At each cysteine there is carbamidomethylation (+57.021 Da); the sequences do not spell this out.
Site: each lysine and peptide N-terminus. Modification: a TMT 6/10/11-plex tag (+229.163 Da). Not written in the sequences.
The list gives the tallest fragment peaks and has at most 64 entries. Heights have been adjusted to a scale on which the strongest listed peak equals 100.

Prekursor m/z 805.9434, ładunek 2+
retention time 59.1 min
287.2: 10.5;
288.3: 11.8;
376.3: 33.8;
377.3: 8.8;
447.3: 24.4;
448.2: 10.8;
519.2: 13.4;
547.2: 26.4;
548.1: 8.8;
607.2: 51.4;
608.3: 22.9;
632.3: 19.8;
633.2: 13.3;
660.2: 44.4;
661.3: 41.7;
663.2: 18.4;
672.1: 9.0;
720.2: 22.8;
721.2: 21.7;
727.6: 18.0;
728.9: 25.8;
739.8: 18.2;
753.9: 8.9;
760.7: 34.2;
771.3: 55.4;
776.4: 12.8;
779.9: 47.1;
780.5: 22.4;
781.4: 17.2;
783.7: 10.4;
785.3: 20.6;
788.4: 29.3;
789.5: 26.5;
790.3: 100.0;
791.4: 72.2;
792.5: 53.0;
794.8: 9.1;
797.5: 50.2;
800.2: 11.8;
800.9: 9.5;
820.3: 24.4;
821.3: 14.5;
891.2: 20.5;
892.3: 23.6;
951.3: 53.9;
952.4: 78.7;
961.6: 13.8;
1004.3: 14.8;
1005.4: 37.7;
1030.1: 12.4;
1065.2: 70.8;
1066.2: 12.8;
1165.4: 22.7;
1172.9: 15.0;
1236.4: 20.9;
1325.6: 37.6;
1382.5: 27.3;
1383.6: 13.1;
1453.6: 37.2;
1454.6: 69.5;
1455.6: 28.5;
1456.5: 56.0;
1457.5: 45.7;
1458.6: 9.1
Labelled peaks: 376.3 y1 +K, 447.3 y2 +A, 607.2 y3 +C, 720.2 y4 +L, 951.3 y6 +CA, 287.2 b1 +G, 547.2 b3 +PY, 660.2 b4 +I, 820.3 b5 +C, 891.2 b6 +A, 1004.3 b7 +L, 519.2 a3, 632.3 a4, 377.3 y1 13C, 548.1 b3 13C, 608.3 y3 13C, 821.3 b5 13C
Interpretation: GPYICALCAK, 99%
Mods: only the fixed ones; Molecular formula: C66[13C]8H121N15[15N]2O18S2; Precursor mass error: -0.2 ppm; Intensity explained: 23%; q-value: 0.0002; From protein: Myc-associated zinc finger protein (Maz, P56671); Taxon: Mus musculus; Order taken from the database: P2-Y3

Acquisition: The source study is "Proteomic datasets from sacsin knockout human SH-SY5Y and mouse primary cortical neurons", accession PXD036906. Derived from Mus musculus. The digesting enzyme was trypsin. Acquired with CID fragmentation. Fragment masses are of low resolution, good to about 0.5 m/z.